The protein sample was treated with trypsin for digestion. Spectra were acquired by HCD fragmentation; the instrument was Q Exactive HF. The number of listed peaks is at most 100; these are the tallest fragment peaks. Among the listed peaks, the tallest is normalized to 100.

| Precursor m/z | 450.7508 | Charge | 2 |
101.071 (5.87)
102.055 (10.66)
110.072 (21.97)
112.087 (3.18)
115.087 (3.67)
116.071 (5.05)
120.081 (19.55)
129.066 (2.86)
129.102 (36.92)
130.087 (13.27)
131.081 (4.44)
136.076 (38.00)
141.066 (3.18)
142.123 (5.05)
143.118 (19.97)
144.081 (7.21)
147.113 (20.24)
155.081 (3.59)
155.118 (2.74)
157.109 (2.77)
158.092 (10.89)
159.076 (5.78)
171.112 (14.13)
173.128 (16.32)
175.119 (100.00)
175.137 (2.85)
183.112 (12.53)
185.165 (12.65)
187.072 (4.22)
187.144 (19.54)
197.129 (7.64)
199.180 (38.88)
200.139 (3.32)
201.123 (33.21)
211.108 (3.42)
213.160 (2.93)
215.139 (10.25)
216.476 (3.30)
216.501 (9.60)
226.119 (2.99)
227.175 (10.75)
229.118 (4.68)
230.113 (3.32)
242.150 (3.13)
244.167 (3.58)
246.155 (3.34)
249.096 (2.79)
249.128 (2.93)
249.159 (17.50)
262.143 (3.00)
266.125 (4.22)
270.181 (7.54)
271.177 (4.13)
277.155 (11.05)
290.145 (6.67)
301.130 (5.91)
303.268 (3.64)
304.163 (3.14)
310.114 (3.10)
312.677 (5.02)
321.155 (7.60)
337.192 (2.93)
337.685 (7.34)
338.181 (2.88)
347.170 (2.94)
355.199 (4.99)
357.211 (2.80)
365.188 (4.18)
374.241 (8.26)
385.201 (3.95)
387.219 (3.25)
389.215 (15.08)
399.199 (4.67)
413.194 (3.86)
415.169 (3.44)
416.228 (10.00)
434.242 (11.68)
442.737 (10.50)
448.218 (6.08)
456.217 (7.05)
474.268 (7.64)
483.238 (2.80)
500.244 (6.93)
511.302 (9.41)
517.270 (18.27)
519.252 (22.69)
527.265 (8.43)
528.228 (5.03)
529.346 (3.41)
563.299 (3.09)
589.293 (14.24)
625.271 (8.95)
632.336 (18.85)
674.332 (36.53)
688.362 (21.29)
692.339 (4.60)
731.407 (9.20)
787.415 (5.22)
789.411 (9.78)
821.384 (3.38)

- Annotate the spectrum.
  147.11 = y1; 262.14 = y2; 399.20 = y3; 456.22 = y4; 527.27 = y5; 674.33 = y6; 787.42 = y7; 227.18 = b2; 374.24 = b3; 129.10 = y1-H2O; 130.09 = y1-NH3; 385.20 = y7-H2O(2+); 199.18 = a2; 266.13 = internal-AGH; 310.11 = internal-GHD; 413.19 = internal-FAGH; 110.07 = immonium H; 120.08 = immonium F

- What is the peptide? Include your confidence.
  IIFAGHDK
Chance of being right: 99%

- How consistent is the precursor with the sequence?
  m/z calculated: 450.7505. Resulting error: +0.6 ppm.

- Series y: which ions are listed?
  y1, y2, y3, y4, y5, y6 and y7.

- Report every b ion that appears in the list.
  b2 and b3.

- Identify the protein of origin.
  Limbic system-associated membrane protein (LSAMP, Q13449), residues 70 to 77.